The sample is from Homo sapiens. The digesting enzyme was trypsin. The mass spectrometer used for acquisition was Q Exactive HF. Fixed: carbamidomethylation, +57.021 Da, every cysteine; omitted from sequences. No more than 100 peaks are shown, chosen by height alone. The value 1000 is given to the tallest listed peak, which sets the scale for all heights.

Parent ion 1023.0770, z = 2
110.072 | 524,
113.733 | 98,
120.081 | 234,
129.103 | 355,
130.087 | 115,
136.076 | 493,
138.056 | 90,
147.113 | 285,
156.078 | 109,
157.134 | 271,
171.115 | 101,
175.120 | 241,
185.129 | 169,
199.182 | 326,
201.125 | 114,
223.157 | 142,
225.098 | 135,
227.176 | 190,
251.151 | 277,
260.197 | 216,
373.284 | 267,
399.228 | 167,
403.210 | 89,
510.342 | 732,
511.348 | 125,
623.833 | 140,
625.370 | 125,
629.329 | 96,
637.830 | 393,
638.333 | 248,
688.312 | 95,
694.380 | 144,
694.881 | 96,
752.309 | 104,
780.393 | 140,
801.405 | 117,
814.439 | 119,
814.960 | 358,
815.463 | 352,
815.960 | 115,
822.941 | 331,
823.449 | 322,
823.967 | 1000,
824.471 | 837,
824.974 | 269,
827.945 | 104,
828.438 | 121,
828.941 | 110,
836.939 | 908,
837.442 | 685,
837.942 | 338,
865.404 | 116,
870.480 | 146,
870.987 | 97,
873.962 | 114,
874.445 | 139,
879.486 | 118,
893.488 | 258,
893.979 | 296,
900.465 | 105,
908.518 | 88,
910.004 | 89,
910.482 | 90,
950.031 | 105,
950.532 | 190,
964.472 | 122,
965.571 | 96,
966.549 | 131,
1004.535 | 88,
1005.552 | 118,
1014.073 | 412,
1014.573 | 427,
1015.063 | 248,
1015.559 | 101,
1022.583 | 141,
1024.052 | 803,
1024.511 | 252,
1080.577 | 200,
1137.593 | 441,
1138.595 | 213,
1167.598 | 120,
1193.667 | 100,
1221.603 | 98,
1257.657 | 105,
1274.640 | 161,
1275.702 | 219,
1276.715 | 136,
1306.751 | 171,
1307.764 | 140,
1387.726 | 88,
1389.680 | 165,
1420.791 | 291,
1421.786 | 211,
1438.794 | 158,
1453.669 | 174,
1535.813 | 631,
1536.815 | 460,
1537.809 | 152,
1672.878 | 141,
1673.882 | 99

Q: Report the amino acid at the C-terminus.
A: K = lysine.

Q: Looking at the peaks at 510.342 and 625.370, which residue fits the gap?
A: The difference is 115.028, which corresponds to asparagine (N) with deamidation, residue mass 115.027.

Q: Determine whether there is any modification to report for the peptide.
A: Yes, it is modified: deamidation on N14.

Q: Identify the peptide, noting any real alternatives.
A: ILGDPEALRDLLNN[Deamidated]HILK
Est. probability: 99%

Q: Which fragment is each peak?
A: 823.967 is y14²⁺ | 836.939 is b15²⁺ | 824.471 is y14²⁺ M+1 | 510.342 is y4 | 837.442 is b15²⁺ M+1 | 1535.813 is b14 | 110.072 is immonium H | 1536.815 is b14 M+1 | 1014.573 is p-H2O²⁺ M+1 | 1014.073 is p-H2O²⁺ | 814.960 is y14-H2O²⁺ | 129.103 is y1-H2O | 815.463 is y14-H2O²⁺ M+1 | 837.942 is b15²⁺ M+2 | 199.182 is a2 | 1420.791 is b13 | 147.113 is y1 | 251.151 is int HI | 157.134 is int AL-CO | 824.974 is y14²⁺ M+2 | 373.284 is y3 | 893.488 is b16²⁺ | 260.197 is y2 | 1421.786 is b13 M+1 | 1080.577 is b10 | 227.176 is b2 | 950.532 is b17²⁺ M+1 | 1306.751 is b12 | 185.129 is int AL | 399.228 is b4 | 1537.809 is b14 M+2 | 223.157 is int HI-CO | 1672.878 is b15 | 1307.764 is b12 M+1 | 966.549 is y17²⁺ | 511.348 is y4 M+1 | 625.370 is y5 | 828.438 is b15-NH3²⁺ | 130.087 is y1-NH3 | 815.960 is y14-H2O²⁺ M+2 | 828.941 is b15-NH3²⁺ M+1 | 950.031 is b17²⁺ | 827.945 is b15-H2O²⁺ | 171.115 is int LG | 1193.667 is b11 | 1673.882 is b15 M+1 | 965.571 is y8 | 910.004 is y16²⁺

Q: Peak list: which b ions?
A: b2, b4, b10, b11, b12, b13, b14, b15, b16 and b17.